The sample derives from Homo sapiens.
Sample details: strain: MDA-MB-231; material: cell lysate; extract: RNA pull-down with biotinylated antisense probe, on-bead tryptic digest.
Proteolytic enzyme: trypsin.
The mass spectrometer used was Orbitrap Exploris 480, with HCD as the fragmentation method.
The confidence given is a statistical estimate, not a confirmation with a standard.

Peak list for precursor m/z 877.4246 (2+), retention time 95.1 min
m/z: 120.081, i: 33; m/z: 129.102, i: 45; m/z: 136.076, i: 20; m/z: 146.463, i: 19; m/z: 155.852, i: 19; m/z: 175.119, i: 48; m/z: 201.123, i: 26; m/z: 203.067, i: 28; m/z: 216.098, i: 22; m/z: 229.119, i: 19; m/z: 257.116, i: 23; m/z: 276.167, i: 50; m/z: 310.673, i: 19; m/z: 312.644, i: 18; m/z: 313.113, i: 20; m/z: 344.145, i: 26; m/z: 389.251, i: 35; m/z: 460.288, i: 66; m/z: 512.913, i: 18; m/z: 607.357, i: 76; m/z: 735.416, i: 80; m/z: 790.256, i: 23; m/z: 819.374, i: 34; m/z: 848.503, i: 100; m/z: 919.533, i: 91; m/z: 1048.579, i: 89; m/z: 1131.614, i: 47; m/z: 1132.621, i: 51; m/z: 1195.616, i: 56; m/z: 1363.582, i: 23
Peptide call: LDDSQM[+15.9949]EALQFALTR [0.99]
Modifications: oxidation on M6 | Explained intensity: 77% | Bonds covered: 12 of 14 | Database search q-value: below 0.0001 | Protein's organism: Homo sapiens | Precursor neutral mass: 1752.835 Da
Marked peaks: 175.119 is y1 | 276.167 is y2 | 389.251 is y3 | 460.288 is y4 | 607.357 is y5 | 735.416 is y6 | 848.503 is y7 | 919.533 is y8 | 1048.579 is y9 | 1195.616 is y10 | 229.119 is b2 | 344.145 is b3 | 1131.614 is y10-CH4SO | 201.123 is a2 | 203.067 is int DS | 216.098 is int SQ | 120.081 is imm F | 1132.621 is y10-CH4SO isotope